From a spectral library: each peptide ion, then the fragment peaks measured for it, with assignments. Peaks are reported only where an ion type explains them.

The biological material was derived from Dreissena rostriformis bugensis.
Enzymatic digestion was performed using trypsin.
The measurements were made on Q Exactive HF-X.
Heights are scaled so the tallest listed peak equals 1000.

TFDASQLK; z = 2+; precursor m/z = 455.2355
101.071: 211 immonium Q; 120.081: 756 immonium F; 129.102: 660 y1-H2O+; 130.086: 211 y1-NH3+; 147.113: 365 y1+; 221.129: 1000 a2+; 242.186: 56 y2-H2O+; 249.124: 112 b2+
260.197: 205 y2+; 402.161: 78 int(DASQ); 475.288: 84 y4+; 546.327: 151 y5+; 661.350: 414 y6+; 808.420: 115 y7+
Chance of being right: 0.99

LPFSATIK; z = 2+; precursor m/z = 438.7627
120.081: 668 immonium F; 129.102: 486 y1-H2O+; 130.086: 177 y1-NH3+; 147.112: 406 y1+; 183.149: 468 a2+; 211.144: 410 b2+; 260.124: 75 int(SAT); 260.196: 139 y2+
332.160: 49 int(PFS); 343.230: 46 y3-H2O+; 361.244: 140 y3+; 373.212: 153 y7-H2O++; 382.221: 1000 y7++; 407.191: 103 int(FSAT); 432.282: 63 y4+; 504.245: 142 int(PFSAT)
519.314: 636 y5+; 599.318: 84 b6-H2O+; 648.372: 140 y6-H2O+; 666.381: 918 y6+; 745.418: 87 y7-H2O+; 763.434: 458 y7+
Chance of being right: 0.99

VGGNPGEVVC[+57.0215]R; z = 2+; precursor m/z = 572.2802
102.055: 52 immonium E; 129.102: 304 a2+; 133.043: 52 immonium C(cam); 155.082: 47 int(PG); 157.097: 134 b2+; 158.093: 35 y1-NH3+; 172.072: 48 int(GN); 175.119: 203 y1+
186.124: 39 a3+; 214.119: 123 b3+; 229.094: 100 int(GGN); 284.123: 72 int(PGE); 300.167: 59 a4+; 318.123: 34 y2-NH3+; 328.162: 140 b4+; 335.149: 74 y2+
383.193: 45 int(PGEV); 399.699: 35 y7-H2O++; 408.190: 49 b5-NH3+; 408.705: 371 y7++; 417.192: 24 y3-NH3+; 434.218: 146 y3+; 465.209: 46 b6-NH3+; 482.259: 33 int(PGEVV)
514.234: 52 y10-NH3++; 533.288: 215 y4+; 563.765: 26 p-NH3++; 594.251: 35 b7-NH3+; 644.312: 28 y5-H2O+; 662.332: 142 y5+; 701.347: 33 y6-H2O+; 719.351: 332 y6+
799.380: 49 y7-NH3+; 816.403: 1000 y7+; 930.442: 28 y8+; 987.460: 51 y9+; 1044.488: 130 y10+
Chance of being right: 0.99

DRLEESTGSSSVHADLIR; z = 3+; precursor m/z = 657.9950
102.055: 234 immonium E; 110.071: 798 immonium H; 175.119: 699 y1+; 362.708: 833 y6++; 401.284: 316 y3+; 514.255: 167 b4+; 516.314: 248 y4+; 587.349: 863 y5+
619.651: 127 y17+++; 626.285: 121 b5-NH3+; 643.305: 207 b5+; 651.990: 183 p-H2O+++; 693.314: 139 b13++; 724.408: 1000 y6+; 786.350: 173 b15++; 823.474: 168 y7+
831.380: 119 b7+; 888.401: 220 b8+; 910.499: 169 y8+; 957.440: 103 b9-H2O+; 975.439: 108 b9+; 997.539: 131 y9+; 1131.488: 192 b11-H2O+; 1141.605: 145 y11+
1149.506: 180 b11+; 1220.575: 249 a12+; 1248.561: 331 b12+
Chance of being right: 0.99

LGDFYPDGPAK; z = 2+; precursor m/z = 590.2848
120.081: 224 immonium F; 127.087: 35 int(GP-CO); 129.102: 872 y1-H2O+; 130.086: 63 y1-NH3+; 136.076: 243 immonium Y; 143.118: 93 a2+; 147.113: 113 y1+; 155.081: 63 int(GP)
169.097: 42 int(PA); 171.113: 189 b2+; 201.123: 39 y2-NH3+; 213.088: 30 int(PD); 226.119: 59 int(GPA); 235.108: 132 int(DF-CO); 263.103: 60 int(DF); 270.109: 53 int(PDG)
283.144: 78 int(FY-CO); 286.139: 402 b3+; 311.139: 35 int(FY); 315.203: 112 y3+; 320.124: 95 int(GDF); 372.224: 570 y4+; 438.202: 86 int(PDGPA); 483.188: 29 int(GDFY)
487.251: 62 y5+; 566.293: 133 y6-H2O+; 584.304: 1000 y6+; 729.358: 39 y7-H2O+; 747.368: 329 y7+; 894.441: 205 y8+; 1009.467: 84 y9+; 1066.481: 262 y10+
Chance of being right: 0.99